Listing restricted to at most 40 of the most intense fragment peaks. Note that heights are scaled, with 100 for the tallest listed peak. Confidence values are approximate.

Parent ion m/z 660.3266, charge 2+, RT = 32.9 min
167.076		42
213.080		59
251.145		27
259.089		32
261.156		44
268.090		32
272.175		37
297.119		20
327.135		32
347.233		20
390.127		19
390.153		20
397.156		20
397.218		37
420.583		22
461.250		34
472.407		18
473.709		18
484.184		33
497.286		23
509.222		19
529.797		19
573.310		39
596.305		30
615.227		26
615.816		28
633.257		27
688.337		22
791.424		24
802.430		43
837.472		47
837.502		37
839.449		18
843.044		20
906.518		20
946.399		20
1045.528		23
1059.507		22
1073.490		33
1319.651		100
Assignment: EEMKDIEALNK 99%
Chemical formula: C55H94N14O21S | Calculated monoisotopic mass: 1318.6439 Da | Mass error: -4.0 ppm | Share of listed intensity explained: 25% | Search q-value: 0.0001 | Organism: Rattus norvegicus
Peak identities:
- y2, 261.156
- y7, 802.430
- b2, 259.089
- b3, 390.127
- b5, 633.257
- b8^2, 473.709
- b9, 1059.507
- prec, 1319.651

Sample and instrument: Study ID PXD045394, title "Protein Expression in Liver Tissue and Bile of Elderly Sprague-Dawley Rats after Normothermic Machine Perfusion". Origin (species): Rattus norvegicus. Cleaved with trypsin. The peptides were measured on impact II.